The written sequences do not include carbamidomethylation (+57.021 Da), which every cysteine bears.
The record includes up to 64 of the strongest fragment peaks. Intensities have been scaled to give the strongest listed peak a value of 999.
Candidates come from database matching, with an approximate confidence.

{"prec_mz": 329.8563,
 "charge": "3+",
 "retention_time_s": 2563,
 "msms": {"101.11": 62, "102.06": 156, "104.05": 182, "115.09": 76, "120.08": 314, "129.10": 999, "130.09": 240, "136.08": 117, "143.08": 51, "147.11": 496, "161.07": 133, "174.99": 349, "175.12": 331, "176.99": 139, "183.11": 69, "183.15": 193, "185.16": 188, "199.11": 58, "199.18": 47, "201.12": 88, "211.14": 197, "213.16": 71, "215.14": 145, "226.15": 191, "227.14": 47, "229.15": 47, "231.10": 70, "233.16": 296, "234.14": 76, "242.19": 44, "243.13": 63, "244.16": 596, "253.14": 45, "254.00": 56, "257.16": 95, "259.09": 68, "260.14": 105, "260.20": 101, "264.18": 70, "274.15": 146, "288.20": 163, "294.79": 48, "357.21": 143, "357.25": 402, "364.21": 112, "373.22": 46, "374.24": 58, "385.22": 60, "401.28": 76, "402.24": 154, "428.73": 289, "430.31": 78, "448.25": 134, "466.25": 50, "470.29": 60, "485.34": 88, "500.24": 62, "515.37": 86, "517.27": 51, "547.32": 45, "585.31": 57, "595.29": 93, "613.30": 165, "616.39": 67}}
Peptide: LEEMKLPK
Certainty: secure
Modifications: none | Calculated mass: 986.5471 Da | Explained intensity: 46% | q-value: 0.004
Peak assignments:
* 147.11 = y1
* 244.16 = y2
* 357.25 = y3
* 485.34 = y4
* 616.39 = y5
* 373.22 = y6++
* 243.13 = b2
* 129.10 = y1-H2O
* 130.09 = y1-NH3
* 226.15 = y2-H2O
* 227.14 = y2-NH3
* 364.21 = y6-H2O++
* 428.73 = y7-H2O++
* 613.30 = b5-H2O
* 215.14 = a2
* 101.11 = immonium K
* 102.06 = immonium E
* 104.05 = immonium M

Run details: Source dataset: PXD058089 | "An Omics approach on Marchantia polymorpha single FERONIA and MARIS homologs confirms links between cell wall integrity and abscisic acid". The sample analysed here came from Marchantia polymorpha. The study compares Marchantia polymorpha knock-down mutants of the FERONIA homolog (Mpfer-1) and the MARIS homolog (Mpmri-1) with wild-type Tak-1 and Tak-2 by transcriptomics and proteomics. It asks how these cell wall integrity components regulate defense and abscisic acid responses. Sample details: run type: fraction series; material: thallus with rhizoids; pooled conditions: Tak-1, Tak-2, Mpfer-1, Mpmri-1; extract: strong cation exchange fractionation; fraction: SCX fraction 8. Digestion was done with trypsin. Recorded with HCD fragmentation (instrument: Q Exactive Plus).